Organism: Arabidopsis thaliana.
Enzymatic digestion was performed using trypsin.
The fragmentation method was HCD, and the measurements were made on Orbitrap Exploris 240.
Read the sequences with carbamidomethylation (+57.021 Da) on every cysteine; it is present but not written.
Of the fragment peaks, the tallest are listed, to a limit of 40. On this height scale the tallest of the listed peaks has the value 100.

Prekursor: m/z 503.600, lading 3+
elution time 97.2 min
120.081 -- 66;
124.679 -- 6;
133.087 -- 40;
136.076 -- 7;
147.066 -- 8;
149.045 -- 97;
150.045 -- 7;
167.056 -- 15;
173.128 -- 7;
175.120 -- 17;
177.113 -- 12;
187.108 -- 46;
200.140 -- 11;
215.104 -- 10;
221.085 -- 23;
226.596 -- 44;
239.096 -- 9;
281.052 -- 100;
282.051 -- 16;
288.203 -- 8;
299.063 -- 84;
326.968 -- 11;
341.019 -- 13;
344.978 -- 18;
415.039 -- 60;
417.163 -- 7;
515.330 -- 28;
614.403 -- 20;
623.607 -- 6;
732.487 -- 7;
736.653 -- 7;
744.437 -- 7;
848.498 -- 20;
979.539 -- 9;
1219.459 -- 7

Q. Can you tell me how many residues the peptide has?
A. Its length is 13 residues.

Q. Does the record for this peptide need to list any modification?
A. No reportable modification.

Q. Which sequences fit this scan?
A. DVDSLMSFVNLLR
Assignment confidence: 99%

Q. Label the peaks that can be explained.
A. 120.081 imm(F), 175.120 y1, 187.108 a2, 215.104 b2, 288.203 y2, 417.163 b4, 515.330 y4, 614.403 y5, 744.437 y6-NH3, 848.498 y7, 979.539 y8

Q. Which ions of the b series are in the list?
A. b2 and b4.

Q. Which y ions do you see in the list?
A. y1, y2, y4, y5, y7 and y8.

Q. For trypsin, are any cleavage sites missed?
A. It has none.